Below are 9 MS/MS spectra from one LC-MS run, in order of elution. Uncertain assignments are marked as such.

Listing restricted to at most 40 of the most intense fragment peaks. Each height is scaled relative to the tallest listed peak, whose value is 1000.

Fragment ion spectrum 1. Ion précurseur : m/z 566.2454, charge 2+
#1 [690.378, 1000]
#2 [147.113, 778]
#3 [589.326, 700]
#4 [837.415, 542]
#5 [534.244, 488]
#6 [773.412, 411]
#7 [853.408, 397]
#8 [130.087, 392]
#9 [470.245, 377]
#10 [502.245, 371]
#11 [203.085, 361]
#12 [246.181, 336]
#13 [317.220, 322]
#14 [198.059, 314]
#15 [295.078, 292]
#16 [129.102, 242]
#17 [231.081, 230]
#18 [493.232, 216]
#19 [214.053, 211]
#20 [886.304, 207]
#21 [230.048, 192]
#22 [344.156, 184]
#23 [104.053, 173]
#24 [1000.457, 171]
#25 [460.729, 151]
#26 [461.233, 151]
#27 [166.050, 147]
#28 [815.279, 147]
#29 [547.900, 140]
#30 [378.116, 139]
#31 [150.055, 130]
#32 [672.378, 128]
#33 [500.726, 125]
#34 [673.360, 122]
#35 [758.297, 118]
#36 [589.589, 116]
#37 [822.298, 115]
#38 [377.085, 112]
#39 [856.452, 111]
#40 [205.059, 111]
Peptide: MM(+31.99)M(+15.99)TSGQAVK
Confidence: strong, 85%
Could also be: M(+31.99)MM(+15.99)TSGQAVK, very weak, 5%
Matched peaks (first sequence): 104.053: imm. M; 129.102: y1-H2O; 130.087: y1-NH3; 147.113: y1; 246.181: y2; 295.078: b2; 317.220: y3; 344.156: int. SGQA; 378.116: b3-CH4SO; 500.726: y9++; 534.244: precursor-CH4SO++; 589.326: y6; 673.360: y7-NH3; 690.378: y7; 773.412: y8-CH4SO; 815.279: b7; 837.415: y8; 886.304: b8; 1000.457: y9

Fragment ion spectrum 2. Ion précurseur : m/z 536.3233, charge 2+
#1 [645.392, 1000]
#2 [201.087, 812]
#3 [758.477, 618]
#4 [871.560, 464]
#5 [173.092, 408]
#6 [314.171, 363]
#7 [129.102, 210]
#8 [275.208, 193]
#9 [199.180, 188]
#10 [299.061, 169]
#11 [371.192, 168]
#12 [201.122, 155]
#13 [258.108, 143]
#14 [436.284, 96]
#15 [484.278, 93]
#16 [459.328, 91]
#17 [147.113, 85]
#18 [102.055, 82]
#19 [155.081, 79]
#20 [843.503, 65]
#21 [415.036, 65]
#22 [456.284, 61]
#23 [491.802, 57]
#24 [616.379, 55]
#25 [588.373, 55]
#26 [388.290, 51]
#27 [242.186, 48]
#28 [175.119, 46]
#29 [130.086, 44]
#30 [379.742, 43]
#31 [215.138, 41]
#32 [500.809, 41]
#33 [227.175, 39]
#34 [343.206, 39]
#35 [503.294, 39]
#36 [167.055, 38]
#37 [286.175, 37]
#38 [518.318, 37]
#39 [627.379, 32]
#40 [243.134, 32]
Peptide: AELIGEAIKK
Confidence: very strong, 99%
Matched peaks: 102.055: imm. E; 129.102: y1-H2O; 130.086: y1-NH3; 147.113: y1; 173.092: a2; 199.180: int. LI-CO; 201.087: b2; 215.138: int. EL-CO; 227.175: int. LI; 242.186: int. IK; 243.134: int. EL; 258.108: int. GEA; 275.208: y2; 286.175: a3; 314.171: b3; 371.192: int. IGEA; 379.742: y7++; 388.290: y3; 436.284: y8++; 456.284: a5; 459.328: y4; 484.278: b5; 491.802: y9-H2O++; 500.809: y9++; 588.373: y5; 627.379: y6-H2O; 645.392: y6; 758.477: y7; 871.560: y8

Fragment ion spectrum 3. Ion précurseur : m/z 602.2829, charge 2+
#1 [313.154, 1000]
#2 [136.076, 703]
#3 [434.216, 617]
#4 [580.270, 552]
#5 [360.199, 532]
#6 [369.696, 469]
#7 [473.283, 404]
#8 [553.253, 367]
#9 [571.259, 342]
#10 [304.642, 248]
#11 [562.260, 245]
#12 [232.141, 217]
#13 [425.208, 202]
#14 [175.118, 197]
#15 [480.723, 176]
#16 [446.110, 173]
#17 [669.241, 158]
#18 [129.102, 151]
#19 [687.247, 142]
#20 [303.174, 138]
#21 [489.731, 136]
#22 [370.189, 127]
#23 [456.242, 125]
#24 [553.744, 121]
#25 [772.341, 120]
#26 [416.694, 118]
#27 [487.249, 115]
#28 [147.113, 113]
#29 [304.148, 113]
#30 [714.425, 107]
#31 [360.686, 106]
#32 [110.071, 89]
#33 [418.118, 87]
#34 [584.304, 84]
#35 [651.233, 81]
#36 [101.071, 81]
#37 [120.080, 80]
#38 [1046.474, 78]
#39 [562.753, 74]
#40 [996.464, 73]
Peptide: YEELQITAGR + an aluminium ion in place of three protons (+23.958 Da) (site open)
Confidence: weak, 50%
Could also be: anything else, weak, 50%
Matched peaks: 101.071: imm. Q; 136.076: imm. Y; 175.118: y1; 232.141: y2; 303.174: y3; 418.118: a3; 446.110: b3; 669.241: b5-H2O; 687.247: b5

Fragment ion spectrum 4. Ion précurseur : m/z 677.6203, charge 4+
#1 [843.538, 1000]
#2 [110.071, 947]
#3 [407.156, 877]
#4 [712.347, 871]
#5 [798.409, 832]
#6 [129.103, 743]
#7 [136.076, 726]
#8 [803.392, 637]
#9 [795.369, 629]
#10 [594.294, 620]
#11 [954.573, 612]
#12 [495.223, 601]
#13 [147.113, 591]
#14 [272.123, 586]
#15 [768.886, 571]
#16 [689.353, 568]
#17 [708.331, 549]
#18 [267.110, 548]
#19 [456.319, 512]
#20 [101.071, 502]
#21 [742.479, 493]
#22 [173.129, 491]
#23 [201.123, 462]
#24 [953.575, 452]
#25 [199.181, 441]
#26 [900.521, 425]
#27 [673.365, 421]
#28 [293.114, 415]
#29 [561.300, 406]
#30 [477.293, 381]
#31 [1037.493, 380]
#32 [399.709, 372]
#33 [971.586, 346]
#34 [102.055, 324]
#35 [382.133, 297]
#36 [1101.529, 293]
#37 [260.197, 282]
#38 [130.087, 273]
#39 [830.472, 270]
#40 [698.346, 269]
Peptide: HEDLVNSIESK(+57.02)NLSLQTGTKPVLK
Confidence: moderate, 70%
Could also be: anything else, very weak, 30%
Matched peaks: 101.071: imm. Q; 102.055: imm. E; 110.071: imm. H; 129.103: y1-H2O; 130.087: y1-NH3; 147.113: y1; 173.129: int. SI-CO; 201.123: int. SI; 260.197: y2; 267.110: b2; 382.133: b3; 456.319: y4; 477.293: y9-H2O++; 495.223: b4; 594.294: b5; 673.365: precursor-NH3++++; 708.331: b6; 712.347: b12++; 742.479: y7; 768.886: b13++; 795.369: b7; 803.392: b14-H2O++; 843.538: y8; 900.521: y16++; 953.575: y9-H2O; 954.573: y9-NH3; 971.586: y9; 1037.493: b9

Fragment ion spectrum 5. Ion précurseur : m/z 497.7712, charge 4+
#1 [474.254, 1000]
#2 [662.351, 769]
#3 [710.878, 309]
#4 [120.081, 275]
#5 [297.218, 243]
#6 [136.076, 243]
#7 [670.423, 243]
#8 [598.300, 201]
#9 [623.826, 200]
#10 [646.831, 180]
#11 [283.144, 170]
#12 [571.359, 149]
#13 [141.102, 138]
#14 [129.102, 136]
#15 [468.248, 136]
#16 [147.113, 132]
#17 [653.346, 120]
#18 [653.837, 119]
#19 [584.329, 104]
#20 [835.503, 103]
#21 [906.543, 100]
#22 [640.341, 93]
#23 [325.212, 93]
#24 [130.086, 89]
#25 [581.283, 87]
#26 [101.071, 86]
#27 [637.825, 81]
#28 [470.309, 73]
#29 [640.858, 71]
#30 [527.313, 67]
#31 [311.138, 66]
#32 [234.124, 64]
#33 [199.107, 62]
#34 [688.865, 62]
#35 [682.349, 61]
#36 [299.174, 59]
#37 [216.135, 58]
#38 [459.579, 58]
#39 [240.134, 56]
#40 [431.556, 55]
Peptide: YFPTQALNFAFKDK(+57.02)IK
Confidence: very weak, 20%
Could also be: YFPTQALNFAFK(+57.02)DKIK, very weak, 20%; anything else, weak, 60%
Matched peaks (first sequence): 101.071: imm. Q; 120.081: imm. F; 129.102: y1-H2O; 130.086: y1-NH3; 136.076: imm. Y; 147.113: y1; 283.144: a2; 311.138: b2; 527.313: y8++; 584.329: y9++; 670.423: y5-H2O; 835.503: y6; 906.543: y7

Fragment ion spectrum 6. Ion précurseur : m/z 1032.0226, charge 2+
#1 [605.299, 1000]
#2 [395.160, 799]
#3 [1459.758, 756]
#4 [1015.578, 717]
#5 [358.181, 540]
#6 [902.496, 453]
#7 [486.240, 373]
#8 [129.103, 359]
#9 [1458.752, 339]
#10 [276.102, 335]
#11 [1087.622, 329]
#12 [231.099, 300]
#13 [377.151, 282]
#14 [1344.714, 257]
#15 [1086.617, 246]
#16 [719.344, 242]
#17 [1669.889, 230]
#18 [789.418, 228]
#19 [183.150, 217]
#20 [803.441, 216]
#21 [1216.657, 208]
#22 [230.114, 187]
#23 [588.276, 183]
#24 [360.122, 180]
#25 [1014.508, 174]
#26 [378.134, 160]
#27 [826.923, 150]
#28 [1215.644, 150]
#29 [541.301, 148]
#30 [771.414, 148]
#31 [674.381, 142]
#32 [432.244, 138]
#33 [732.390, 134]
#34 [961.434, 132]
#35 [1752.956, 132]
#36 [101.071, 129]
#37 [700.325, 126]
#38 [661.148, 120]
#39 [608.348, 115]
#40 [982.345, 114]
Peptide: LGLKFDDLIAEENPIM(+15.99)QT
Confidence: very strong, 99%
Matched peaks: 101.071: imm. Q; 230.114: y2-H2O; 231.099: y2-NH3; 276.102: int. M(+15.99)Q; 358.181: int. PIM(+15.99); 377.151: y3-H2O; 378.134: y3-NH3; 395.160: y3; 486.240: int. PIM(+15.99)Q; 541.301: y5-CH4SO; 588.276: y5-NH3; 605.299: y5; 674.381: b6; 719.344: y6; 771.414: b7-H2O; 789.418: b7; 902.496: b8; 1015.578: b9; 1086.617: b10; 1087.622: b10 isotope; 1215.644: b11; 1216.657: b11 isotope; 1344.714: b12; 1458.752: b13

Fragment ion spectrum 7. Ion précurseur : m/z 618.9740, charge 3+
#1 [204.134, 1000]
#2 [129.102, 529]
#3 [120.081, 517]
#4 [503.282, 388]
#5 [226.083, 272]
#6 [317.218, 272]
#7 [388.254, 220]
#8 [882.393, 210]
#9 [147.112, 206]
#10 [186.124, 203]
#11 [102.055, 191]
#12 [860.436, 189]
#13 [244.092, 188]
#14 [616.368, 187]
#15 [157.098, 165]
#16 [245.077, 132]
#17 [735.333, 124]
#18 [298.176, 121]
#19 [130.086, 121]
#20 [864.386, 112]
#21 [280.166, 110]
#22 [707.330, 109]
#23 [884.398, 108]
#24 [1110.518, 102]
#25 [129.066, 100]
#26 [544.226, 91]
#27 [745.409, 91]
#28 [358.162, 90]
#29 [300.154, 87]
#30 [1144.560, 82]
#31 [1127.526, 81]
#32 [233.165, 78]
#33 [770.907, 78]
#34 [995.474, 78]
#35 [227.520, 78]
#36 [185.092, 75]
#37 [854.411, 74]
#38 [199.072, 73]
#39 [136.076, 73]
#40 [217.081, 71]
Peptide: unknown

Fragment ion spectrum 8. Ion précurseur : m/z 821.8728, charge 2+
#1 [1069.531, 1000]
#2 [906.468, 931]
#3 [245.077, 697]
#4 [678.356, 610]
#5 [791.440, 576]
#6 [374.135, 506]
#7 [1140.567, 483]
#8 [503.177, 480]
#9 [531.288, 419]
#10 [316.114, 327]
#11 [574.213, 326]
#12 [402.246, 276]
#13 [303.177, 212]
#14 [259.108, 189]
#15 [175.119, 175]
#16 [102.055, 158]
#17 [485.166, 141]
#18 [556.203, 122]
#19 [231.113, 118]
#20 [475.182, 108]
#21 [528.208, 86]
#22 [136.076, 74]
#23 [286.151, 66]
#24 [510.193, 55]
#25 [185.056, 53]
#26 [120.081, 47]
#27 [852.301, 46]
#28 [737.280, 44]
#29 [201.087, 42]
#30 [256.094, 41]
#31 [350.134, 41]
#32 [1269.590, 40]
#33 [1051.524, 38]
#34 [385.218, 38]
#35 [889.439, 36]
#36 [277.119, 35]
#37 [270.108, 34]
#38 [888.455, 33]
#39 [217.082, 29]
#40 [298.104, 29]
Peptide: EFD(-18.01)EAYDLFEVQR
Confidence: moderate, 80%
Could also be: anything else, very weak, 20%
Matched peaks: 102.055: a1; 120.081: imm. F; 136.076: imm. Y; 175.119: y1; 201.087: int. EA; 259.108: b2-H2O; 277.119: b2; 286.151: y2-NH3; 298.104: int. D(-18.01)EA; 303.177: y2; 350.134: int. AYD; 374.135: b3; 385.218: y3-NH3; 402.246: y3; 475.182: a4; 485.166: b4-H2O; 503.177: b4; 531.288: y4; 556.203: b5-H2O; 574.213: b5; 678.356: y5; 737.280: b6; 791.440: y6; 852.301: b7; 888.455: y7-H2O; 889.439: y7-NH3; 906.468: y7; 1051.524: y8-H2O; 1069.531: y8; 1140.567: y9

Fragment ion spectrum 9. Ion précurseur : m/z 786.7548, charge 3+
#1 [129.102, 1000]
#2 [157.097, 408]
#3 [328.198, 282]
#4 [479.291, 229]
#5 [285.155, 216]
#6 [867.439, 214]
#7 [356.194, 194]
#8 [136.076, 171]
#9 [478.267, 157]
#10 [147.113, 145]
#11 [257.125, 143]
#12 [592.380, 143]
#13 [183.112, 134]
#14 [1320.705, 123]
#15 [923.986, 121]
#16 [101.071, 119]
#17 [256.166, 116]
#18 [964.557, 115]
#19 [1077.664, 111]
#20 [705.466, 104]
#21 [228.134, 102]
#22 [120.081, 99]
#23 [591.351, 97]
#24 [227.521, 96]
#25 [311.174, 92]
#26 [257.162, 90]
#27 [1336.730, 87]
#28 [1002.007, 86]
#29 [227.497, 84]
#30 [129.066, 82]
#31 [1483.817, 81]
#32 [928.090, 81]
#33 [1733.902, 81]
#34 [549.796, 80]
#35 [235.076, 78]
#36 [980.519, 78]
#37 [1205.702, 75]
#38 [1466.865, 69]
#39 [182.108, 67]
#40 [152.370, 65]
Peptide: SVAGAGVISMYDQLQMILFGKK as its M+2 isotope
Confidence: strong, 90%
Matched peaks: 101.071: imm. Q; 120.081: imm. F; 129.102: y1-H2O; 136.076: imm. Y; 147.113: y1; 228.134: int. VAG; 257.125: int. AGAG; 285.155: int. GAGV; 479.291: y4; 592.380: y5; 705.466: y6; 964.557: y8; 1077.664: y9; 1205.702: y10; 1483.817: y12

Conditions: The biological material was derived from Saccharomyces cerevisiae. Mitochondria solubilised in digitonin for blue-native PAGE slices, or in Laemmli buffer for SDS-PAGE sections; in-gel tryptic digestion; nano-LC C18 reversed phase; Orbitrap Exploris 480, positive mode, data-dependent HCD MS/MS, label-free. Experimental condition: material: mitochondria. Proteins were digested with trypsin. Which instrument? Orbitrap Exploris 480.